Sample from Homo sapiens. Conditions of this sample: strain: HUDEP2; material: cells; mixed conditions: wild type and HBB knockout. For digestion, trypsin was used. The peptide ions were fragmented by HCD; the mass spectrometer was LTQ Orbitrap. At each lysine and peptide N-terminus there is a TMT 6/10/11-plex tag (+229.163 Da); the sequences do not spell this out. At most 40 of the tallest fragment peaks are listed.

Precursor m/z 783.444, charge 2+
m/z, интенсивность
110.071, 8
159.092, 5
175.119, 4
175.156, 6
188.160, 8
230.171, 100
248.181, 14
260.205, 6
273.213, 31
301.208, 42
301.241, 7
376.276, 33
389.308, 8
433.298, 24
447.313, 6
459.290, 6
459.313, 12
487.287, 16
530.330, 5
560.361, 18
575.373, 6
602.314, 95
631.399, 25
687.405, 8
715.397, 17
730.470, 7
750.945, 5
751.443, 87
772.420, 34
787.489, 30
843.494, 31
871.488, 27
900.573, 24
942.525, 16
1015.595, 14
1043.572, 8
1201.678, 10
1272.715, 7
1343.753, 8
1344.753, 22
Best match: AWDIGVATM(+15.99)K [0.99]
Theoretical neutral mass: 1564.8689 Da
Share of listed intensity explained: 83%
Bonds covered: 9 of 9
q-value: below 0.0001
Observed mass: 1564.873 Da
Order not fixed by the main ion series: none
Interpreted peaks: 159.092 = W immonium; 230.171 = tag ion; 273.213 = a1; 301.208 = b1; 376.276 = y1; 459.290 = a2; 459.313 = y2-CH4SO; 487.287 = b2; 560.361 = y3-CH4SO; 602.314 = b3; 631.399 = y4-CH4SO; 687.405 = a4; 715.397 = b4; 730.470 = y5-CH4SO; 751.443 = parent-CH4SO++; 772.420 = b5; 787.489 = y6-CH4SO; 843.494 = a6; 871.488 = b6; 900.573 = y7-CH4SO; 942.525 = b7; 1015.595 = y8-CH4SO; 1043.572 = b8; 1201.678 = y9-CH4SO